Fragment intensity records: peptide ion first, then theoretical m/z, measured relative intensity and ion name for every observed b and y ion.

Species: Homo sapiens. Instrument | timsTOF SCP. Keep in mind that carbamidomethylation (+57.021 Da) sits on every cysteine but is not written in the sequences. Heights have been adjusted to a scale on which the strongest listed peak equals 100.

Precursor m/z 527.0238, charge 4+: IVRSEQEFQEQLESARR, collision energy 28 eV
{357.201, 54} b6^2
{369.261, 40} b3
{421.722, 62} b7^2
{430.241, 100} y7^2
{456.293, 42} b4
{489.289, 34} y4
{494.762, 71} y8^2
{495.256, 45} b8^2
{558.791, 59} y9^2
{559.285, 88} b9^2
{585.336, 46} b5
{618.332, 30} y5
{623.807, 33} b10^2
{632.326, 85} y10^2
{687.836, 29} b11^2
{696.847, 36} y11^2
{713.394, 32} b6
{731.416, 67} y6
{760.876, 44} y12^2
{825.398, 41} y13^2
{842.437, 29} b7
{852.415, 41} b14^2
{989.505, 26} b8

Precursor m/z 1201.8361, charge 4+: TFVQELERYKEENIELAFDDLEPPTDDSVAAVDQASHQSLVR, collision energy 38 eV
{413.730, 76} y7^2
{474.303, 35} y4
{602.362, 44} y5
{655.844, 65} y12^2
{691.363, 44} y13^2
{739.421, 40} y6
{833.907, 100} b13^2
{841.926, 91} y16^2
{899.440, 43} y17^2
{954.971, 62} b15^2
{1011.513, 67} b16^2
{1025.549, 50} y9
{1047.016, 47} y20^2
{1047.031, 45} b17^2
{1120.565, 69} b18^2
{1178.079, 82} b19^2
{1381.718, 45} y13

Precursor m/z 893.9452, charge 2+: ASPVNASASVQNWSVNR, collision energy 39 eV
{289.162, 49} y2
{355.198, 35} b4
{388.230, 34} y3
{469.241, 96} b5
{475.262, 57} y4
{540.278, 100} b6
{627.310, 43} b7
{661.342, 42} y5
{698.347, 36} b8
{775.385, 76} y6
{785.379, 14} b9
{903.443, 33} y7
{1002.512, 28} y8
{1012.506, 31} b11
{1089.544, 42} y9
{1160.581, 29} y10
{1247.613, 45} y11
{1318.650, 35} y12

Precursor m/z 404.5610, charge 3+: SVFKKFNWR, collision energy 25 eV
{361.198, 62} y2
{375.706, 69} y5^2
{439.753, 89} y6^2
{475.241, 56} y3
{513.288, 100} y7^2
{622.310, 78} y4
{750.405, 65} y5

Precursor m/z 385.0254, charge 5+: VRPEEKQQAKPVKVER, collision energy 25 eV
{256.177, 100} b2
{403.230, 90} y3
{434.238, 60} b7^2
{482.272, 41} b4
{531.325, 42} y4
{630.393, 64} y5
{727.446, 33} y6

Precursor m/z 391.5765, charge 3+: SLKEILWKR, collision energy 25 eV
{286.176, 36} b5^2
{303.214, 55} y2
{422.756, 21} y6^2
{458.261, 68} b4
{486.803, 42} y7^2
{489.293, 100} y3
{571.345, 92} b5
{602.377, 75} y4
{684.429, 39} b6
{715.461, 17} y5
{844.504, 51} y6